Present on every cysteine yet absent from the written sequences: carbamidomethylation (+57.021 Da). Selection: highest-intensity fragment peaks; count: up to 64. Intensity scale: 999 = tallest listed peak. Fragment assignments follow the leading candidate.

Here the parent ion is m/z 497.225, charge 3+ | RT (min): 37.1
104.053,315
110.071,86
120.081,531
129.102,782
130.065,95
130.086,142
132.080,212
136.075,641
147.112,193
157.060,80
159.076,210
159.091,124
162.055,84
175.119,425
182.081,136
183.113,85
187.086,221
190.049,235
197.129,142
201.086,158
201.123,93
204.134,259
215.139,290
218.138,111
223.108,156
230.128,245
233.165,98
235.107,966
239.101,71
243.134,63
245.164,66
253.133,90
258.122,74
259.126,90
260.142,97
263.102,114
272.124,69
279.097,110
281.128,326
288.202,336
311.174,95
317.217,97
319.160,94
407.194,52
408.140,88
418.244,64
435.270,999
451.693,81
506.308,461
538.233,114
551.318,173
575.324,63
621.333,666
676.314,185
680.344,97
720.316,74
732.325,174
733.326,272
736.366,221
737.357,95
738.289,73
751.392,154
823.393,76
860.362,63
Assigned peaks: y1 +R at 175.119 | y2 +I at 288.202 | y3 +F at 435.270 | y3++ at 218.138 | y4 +A at 506.308 | y5 +N[+0.9840] at 621.333 | y5++ at 311.174 | y6 +D at 736.366 | y7 +S at 823.393 | b2 +MK at 260.142 | b4 +YD at 538.233 | y3-NH3 at 418.244 | KYD internal at 407.194 | YDE internal at 408.140 | immonium M at 104.053 | immonium F at 120.081 | immonium Y at 136.075
Rank 1: MKYDESDN[+0.9840]AFIR (almost certain, 99%)
Mods: deamidation on N8 | Bond coverage: 9 of 11 | From protein: Mitochondrial import inner membrane translocase subunit TIM44 (TIMM44, O43615) | Taxon: Homo sapiens | Neutral mass: 1488.653 Da

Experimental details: Sample species: Homo sapiens. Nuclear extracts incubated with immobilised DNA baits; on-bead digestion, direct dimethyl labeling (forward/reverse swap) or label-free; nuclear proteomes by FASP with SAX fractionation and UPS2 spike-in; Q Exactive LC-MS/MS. Enzymatic digestion was performed using trypsin. MS/MS fragmentation: HCD.